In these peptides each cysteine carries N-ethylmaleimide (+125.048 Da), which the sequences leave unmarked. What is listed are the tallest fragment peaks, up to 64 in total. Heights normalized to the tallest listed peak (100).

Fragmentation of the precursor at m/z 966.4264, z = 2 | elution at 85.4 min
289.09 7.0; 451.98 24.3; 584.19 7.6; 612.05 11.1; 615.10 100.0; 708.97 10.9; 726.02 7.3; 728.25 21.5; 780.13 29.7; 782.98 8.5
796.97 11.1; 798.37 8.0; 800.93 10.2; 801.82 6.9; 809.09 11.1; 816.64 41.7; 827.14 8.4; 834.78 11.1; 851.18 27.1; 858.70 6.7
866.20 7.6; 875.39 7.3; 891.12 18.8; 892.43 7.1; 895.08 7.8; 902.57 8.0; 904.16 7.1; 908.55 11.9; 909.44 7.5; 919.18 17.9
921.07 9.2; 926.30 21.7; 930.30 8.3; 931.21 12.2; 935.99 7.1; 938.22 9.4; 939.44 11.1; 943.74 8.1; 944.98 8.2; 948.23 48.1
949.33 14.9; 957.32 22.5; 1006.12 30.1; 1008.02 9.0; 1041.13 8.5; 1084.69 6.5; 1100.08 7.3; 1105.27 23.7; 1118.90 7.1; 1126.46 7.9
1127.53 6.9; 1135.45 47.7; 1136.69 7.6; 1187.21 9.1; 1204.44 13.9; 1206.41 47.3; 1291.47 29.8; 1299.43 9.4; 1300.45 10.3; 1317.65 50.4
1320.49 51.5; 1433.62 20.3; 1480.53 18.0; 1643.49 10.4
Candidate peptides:
- GYDYLNAEDYIYYNR	secure
Theoretical neutral mass: 1930.8374 Da | Precursor mass error: +0.5 ppm | Bonds covered: 9 of 14
What each peak is:
y4 615.10
y10 1320.49
b11 1317.65
y8 1135.45
y9 1206.41
b7-NH3 780.13
p-H2O++ 957.32
b8 926.30
y5 728.25
y11 1433.62
b12 1480.53
b10 1204.44
b5 612.05
b13 1643.49
b11-NH3 1300.45
b11-H2O 1299.43
a5 584.19
y2 289.09

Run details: Digestion: trypsin. The measurements used Orbitrap Fusion Lumos as the mass spectrometer and CID for fragmentation. The fragment scans are low resolution (about ±0.5 m/z).